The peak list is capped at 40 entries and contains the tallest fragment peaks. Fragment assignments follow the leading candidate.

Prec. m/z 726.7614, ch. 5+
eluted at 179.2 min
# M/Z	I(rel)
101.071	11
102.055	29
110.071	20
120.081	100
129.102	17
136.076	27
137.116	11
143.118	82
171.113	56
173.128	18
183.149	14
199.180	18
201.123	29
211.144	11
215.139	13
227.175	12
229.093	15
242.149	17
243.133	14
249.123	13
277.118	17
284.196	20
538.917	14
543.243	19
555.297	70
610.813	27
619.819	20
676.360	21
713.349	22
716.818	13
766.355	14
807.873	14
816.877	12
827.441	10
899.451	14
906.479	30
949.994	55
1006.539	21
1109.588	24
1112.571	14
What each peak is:
m/z 543.243: y4+
m/z 713.349: y6+ +GI
m/z 899.451: y8+ +SV
m/z 1109.588: y10+ +PL
m/z 555.297: y10++
m/z 619.819: y11++ +E
m/z 676.360: y12++ +I
m/z 716.818: b12++
m/z 766.355: b13++ +V
m/z 816.877: b14++ +T
m/z 610.813: y11-H2O++
m/z 807.873: b14-H2O++
m/z 143.118: GI-CO internal
m/z 171.113: GI internal
m/z 173.128: VT-CO internal
m/z 183.149: LP-CO internal
m/z 199.180: LI-CO internal
m/z 201.123: VT internal
m/z 211.144: LP internal
m/z 215.139: IE-CO internal
m/z 227.175: LI internal
m/z 242.149: GAL internal
m/z 243.133: IE internal
m/z 249.123: TF internal
m/z 277.118: FE internal
m/z 102.055: immonium E
m/z 110.071: immonium H
m/z 120.081: immonium F
m/z 136.076: immonium Y
Match: HN[Deamidated]AAFC[Carbamidomethyl]YKLPDNVTFEEGALIEPLSVGIHAC[Carbamidomethyl]R (0.60); alternatively HNAAFC[Carbamidomethyl]YKLPDN[Deamidated]VTFEEGALIEPLSVGIHAC[Carbamidomethyl]R (0.30)
Protein match: Sorbitol dehydrogenase (SORD, Q00796) | Position in protein: 135-166 | Species: Homo sapiens

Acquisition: Taxon: Homo sapiens. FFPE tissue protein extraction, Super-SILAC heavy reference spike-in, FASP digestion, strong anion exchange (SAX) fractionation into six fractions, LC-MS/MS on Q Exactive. The sample: material: prostate tissue (FFPE radical prostatectomy); extract: whole cell protein extract, SAX fractionated; method: Super-SILAC spike-in reference, Q Exactive. Peptides were produced with trypsin as the protease. Fragmented by HCD.